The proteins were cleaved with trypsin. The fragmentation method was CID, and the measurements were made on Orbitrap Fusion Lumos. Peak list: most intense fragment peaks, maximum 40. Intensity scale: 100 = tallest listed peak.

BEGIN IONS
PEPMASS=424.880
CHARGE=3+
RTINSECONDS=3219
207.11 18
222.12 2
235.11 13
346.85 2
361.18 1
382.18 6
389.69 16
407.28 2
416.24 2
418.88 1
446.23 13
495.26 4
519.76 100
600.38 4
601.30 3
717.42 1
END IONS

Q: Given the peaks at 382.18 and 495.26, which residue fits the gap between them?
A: Spacing 113.08 -> leucine or isoleucine (L/I), residue mass 113.08.

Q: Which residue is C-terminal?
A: Arginine [R].

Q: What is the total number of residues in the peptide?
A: 10 residues.

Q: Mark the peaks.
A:
* 207.11 = a2
* 235.11 = b2
* 346.85 = y8^3
* 361.18 = y5^2
* 382.18 = b3
* 389.69 = y6^2
* 418.88 = precursor-18^3
* 446.23 = y7^2
* 495.26 = b4
* 519.76 = y8^2
* 601.30 = y9^2

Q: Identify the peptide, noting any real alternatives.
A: AYFLGYM(+15.99)VHR - very strong